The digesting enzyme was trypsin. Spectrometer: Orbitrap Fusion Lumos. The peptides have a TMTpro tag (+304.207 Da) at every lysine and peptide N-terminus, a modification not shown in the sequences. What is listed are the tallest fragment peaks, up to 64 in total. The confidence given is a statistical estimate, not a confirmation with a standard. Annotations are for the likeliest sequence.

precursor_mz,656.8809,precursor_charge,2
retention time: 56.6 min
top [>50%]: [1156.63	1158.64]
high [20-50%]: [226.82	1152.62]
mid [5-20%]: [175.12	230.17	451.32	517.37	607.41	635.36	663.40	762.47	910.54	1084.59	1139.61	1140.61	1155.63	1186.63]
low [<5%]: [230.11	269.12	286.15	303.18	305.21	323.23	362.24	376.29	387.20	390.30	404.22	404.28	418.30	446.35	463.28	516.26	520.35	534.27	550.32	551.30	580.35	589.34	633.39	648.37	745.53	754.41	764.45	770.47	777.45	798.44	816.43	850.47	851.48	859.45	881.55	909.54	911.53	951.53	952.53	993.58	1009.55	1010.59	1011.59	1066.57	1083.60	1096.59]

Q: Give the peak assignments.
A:
m/z 175.12: y1
m/z 286.15: y2-NH3
m/z 303.18: y2
m/z 305.21: whole tag
m/z 362.24: b1
m/z 387.20: y3-NH3
m/z 404.22: y3
m/z 463.28: b2
m/z 534.27: y4-NH3
m/z 550.32: b3
m/z 551.30: y4
m/z 663.40: b4
m/z 762.47: b5
m/z 850.47: y7
m/z 909.54: b6
m/z 951.53: y8
m/z 1010.59: b7
m/z 1011.59: b7 isotope

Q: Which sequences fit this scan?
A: GTSLVFTQR (99%)